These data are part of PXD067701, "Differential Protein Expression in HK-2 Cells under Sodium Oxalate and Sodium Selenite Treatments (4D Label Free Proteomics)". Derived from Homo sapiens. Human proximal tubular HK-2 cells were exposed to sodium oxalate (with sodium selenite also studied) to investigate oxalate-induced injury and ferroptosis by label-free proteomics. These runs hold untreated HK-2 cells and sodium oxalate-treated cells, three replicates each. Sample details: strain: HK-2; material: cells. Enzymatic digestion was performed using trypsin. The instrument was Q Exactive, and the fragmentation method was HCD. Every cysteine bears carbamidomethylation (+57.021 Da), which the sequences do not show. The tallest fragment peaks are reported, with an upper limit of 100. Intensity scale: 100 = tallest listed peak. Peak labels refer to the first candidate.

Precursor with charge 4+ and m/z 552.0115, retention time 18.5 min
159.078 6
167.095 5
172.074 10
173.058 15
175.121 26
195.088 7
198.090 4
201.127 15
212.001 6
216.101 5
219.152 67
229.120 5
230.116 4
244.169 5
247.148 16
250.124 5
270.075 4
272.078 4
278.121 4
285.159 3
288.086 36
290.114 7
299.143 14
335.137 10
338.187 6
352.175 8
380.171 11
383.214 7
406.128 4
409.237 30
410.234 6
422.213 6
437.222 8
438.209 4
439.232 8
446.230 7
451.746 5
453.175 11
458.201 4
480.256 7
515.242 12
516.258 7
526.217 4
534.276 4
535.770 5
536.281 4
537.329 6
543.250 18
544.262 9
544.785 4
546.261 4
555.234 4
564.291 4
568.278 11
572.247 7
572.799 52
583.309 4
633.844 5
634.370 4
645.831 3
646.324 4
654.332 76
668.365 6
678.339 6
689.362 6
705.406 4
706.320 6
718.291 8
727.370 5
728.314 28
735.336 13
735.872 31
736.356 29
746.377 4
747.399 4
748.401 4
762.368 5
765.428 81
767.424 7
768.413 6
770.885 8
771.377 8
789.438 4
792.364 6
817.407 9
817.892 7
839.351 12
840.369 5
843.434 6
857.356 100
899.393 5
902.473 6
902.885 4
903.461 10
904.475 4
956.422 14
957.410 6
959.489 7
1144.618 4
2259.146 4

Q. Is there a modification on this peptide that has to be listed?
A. No, none to report.

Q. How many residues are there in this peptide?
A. Length: 19 residues.

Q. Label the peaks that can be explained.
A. 173.058 b2 | 175.121 y1 | 270.075 b3-H2O | 285.159 internal IGN | 288.086 b3 | 335.137 internal GNY | 380.171 internal GQGH | 383.214 y6++ | 409.237 y3 | 451.746 y7++ | 458.201 b5 | 480.256 y8++ | 535.770 y9-NH3++ | 537.329 y4 | 564.291 y10-NH3++ | 572.247 b6 | 572.799 y10++ | 654.332 y11++ | 668.365 y5 | 678.339 y17+++ | 735.872 y12++ | 748.401 y6-NH3 | 765.428 y6 | 817.407 y13++ | 902.473 y7 | 959.489 y8

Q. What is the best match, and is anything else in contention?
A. DGDIGNYYYGQGHPMKPHR - secure, 99%

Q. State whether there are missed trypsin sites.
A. No, none.

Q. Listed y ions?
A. y1, y3, y4, y5, y6, y7, y8, y10, y11, y12, y13 and y17.

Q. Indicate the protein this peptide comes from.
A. Histone deacetylase 2 (HDAC2, Q92769), residues 17 to 35.

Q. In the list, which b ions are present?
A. b2, b3, b5 and b6.